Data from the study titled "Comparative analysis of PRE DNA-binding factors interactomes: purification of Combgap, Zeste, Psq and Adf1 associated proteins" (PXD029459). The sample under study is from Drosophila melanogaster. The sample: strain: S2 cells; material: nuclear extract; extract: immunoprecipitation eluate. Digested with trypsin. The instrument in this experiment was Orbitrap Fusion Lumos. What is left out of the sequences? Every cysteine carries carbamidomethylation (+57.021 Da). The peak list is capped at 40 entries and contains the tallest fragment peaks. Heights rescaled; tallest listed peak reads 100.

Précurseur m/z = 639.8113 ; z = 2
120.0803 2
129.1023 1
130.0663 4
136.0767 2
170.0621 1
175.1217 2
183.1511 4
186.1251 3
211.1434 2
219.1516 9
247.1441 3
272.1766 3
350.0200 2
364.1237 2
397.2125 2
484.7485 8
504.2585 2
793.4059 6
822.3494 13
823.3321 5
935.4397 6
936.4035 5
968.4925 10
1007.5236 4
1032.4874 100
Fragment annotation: y1 +R at 175.1217, y6 at 822.3494, y7 +L at 935.4397, y8 +P at 1032.4874, b2 +FV at 247.1441, y8-CH4SO at 968.4925, a2 at 219.1516, imm F at 120.0803
Sequence: FVPLEEM[Oxidation]QNR
Probability: 90%
Mods: oxidation on M7
Calculated monoisotopic mass: 1277.6074 Da
Mass error: +0.5 ppm
Share of listed intensity explained: 72%
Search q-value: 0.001
From protein: AaRS-interacting multifunctional protein 1 (AIMP1, A1Z7K8)
Position in protein: 207-216
Measured neutral mass: 1277.608 Da